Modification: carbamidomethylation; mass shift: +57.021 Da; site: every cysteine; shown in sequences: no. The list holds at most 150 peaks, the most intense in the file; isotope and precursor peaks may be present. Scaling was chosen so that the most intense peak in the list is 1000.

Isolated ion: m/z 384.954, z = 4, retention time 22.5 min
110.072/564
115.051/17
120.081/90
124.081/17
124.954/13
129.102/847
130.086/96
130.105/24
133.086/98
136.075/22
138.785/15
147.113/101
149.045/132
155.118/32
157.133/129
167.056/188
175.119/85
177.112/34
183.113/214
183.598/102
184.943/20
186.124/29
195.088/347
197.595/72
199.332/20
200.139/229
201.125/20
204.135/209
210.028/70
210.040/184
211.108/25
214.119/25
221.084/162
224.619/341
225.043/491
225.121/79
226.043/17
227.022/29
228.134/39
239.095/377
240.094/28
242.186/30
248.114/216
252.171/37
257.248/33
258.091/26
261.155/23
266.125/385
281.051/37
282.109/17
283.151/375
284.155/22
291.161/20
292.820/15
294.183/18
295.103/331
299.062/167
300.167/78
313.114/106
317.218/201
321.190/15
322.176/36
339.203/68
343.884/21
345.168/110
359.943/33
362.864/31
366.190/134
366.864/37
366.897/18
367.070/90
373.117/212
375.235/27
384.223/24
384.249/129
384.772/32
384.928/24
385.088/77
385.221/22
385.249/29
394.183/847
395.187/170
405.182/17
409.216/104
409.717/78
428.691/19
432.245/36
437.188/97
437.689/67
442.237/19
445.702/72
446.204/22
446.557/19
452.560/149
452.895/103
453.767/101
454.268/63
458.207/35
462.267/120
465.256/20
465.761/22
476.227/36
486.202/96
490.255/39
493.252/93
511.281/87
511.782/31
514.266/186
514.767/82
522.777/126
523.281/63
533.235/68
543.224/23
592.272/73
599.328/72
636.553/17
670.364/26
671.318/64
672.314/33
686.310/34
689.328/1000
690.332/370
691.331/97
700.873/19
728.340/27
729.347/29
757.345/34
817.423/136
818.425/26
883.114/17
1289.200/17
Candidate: HGAQVNLKPCDLGK
ID confidence: near certain
Modifications: only the fixed ones
Intensity explained: 54%
Bonds covered: 12 of 13
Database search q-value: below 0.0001
Taxon: Cupriavidus necator
Order not fixed by the main ion series: H1-G2
What each peak is: 147.113 y1 +K, 204.135 y2 +G, 317.218 y3 +L, 432.245 y4 +D, 592.272 y5 +C, 689.328 y6 +P, 345.168 y6 2+, 817.423 y7 +K, 409.216 y7 2+, 465.761 y8 2+ +L, 522.777 y9 2+ +N, 195.088 b2 +HG, 266.125 b3 +A, 394.183 b4 +Q, 197.595 b4 2+, 493.252 b5 +V, 129.102 y1-H2O, 130.086 y1-NH3, 186.124 y2-H2O, 671.318 y6-H2O, 514.266 y9-NH3 2+, 248.114 b3-H2O, 476.227 b5-NH3, 366.190 a4, 465.256 a5, 200.139 int(QV-CO), 214.119 int(VN), 228.134 int(QV), 242.186 int(LK), 258.091 int(PC), 373.117 int(PCD), 486.202 int(PCDL), 543.224 int(PCDLG), 110.072 H immonium, 130.105 y1-H2O 13C, 395.187 b4 13C, 409.717 y7 2+ 13C, 514.767 y9-NH3 2+ 13C, 523.281 y9 2+ 13C, 690.332 y6 13C, 691.331 y6 13C2, 818.425 y7 13C

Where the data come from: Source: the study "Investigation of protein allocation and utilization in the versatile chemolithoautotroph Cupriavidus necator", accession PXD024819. Sample: Cupriavidus necator H16. Sample conditions: strain: H16 (DSM 428); genome: GCA_000009285.2; material: whole cells; setting: chemostat steady state; medium: minimal medium, ammonium limitation (fructose carbon source); dilution rate: 0.25 per hour. Proteolytic enzyme: trypsin. Acquired on Q Exactive HF with HCD.